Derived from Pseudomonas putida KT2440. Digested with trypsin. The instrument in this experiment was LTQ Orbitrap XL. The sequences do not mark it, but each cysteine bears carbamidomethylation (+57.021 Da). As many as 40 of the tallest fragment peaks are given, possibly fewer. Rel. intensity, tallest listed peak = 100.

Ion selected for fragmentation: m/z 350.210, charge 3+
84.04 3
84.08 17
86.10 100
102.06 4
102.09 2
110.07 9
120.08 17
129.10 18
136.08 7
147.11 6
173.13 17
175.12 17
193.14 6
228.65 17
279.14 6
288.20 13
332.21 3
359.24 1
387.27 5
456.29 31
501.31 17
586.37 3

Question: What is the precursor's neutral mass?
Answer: 1047.608 Da, i.e. (m/z − 1.00728) × 3.

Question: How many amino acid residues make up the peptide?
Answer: 8 residues long.

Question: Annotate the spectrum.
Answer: [(86.10, "Imm-L/I"), (110.07, "Imm-H"), (175.12, "y1"), (228.65, "y4^2+"), (288.20, "y2"), (359.24, "y3"), (456.29, "y4")]

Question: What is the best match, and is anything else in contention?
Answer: HRWLPALR, probability 99%

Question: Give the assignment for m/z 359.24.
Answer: What appears at m/z 359.24 is y3, namely the last 3 residues (ALR), charge 1+.

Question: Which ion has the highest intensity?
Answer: That's Imm-L/I at m/z 86.10, in other words the immonium ion of leucine or isoleucine.

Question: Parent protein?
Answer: Orc1-like AAA ATPase domain-containing protein (AYO28_02145, A0A177S9R7), residues 857 to 864.

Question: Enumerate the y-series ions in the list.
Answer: y1, y2, y3 and y4.